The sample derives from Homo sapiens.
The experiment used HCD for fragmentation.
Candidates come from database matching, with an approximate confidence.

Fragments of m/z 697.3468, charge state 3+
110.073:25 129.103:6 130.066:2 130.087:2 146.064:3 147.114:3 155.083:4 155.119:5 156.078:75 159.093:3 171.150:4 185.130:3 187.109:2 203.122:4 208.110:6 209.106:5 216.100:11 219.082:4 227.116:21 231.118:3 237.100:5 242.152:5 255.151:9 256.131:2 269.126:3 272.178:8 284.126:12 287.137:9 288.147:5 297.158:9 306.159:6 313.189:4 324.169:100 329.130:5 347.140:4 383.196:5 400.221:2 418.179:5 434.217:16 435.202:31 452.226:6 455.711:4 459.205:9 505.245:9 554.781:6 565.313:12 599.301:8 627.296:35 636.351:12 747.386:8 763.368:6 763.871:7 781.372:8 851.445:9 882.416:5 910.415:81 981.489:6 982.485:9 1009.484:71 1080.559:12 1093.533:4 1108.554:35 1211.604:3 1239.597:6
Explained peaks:
y1: 156.078
y2: 227.116
y3: 324.169
y4: 452.226
y5: 565.313
y6: 636.351
y8: 851.445
y9: 982.485
b3: 459.205
b5: 627.296
b7: 781.372
b8: 910.415
b8++: 455.711
b9: 1009.484
b9++: 505.245
b10: 1108.554
b10++: 554.781
b11: 1239.597
b14++: 763.368
y2-H2O: 209.106
y3-H2O: 306.159
y4-H2O: 434.217
y4-NH3: 435.202
y7-NH3: 747.386
a1: 146.064
a5: 599.301
a8: 882.416
a9: 981.489
a10: 1080.559
a11: 1211.604
internal PG: 155.083
internal AI: 185.130
internal VM-CO: 203.122
internal SQ: 216.100
internal MS: 219.082
internal VM: 231.118
internal IQ: 242.152
internal SQA-H2O: 269.126
internal PGE: 284.126
internal SQA: 287.137
internal QPA: 297.158
internal QAI: 313.189
internal MSQ-H2O: 329.130
internal MSQ: 347.140
internal PGEV: 383.196
internal SQAI: 400.221
internal MSQA: 418.179
Imm-H: 110.073
b14++ iso1: 763.871
Possible sequences:
1) (+42.01)-MERPAPGEVVMSQAIQPAH 99%
Chemical formula: C89H144N26O28S2; Error: +4.8 ppm; Share of listed intensity explained: 91%; Bond coverage: 13 of 18; Species: Homo sapiens; Precursor neutral mass: 2089.019 Da; Order taken from the database: M1-R3, P4-A5, P6-G7, S12-Q13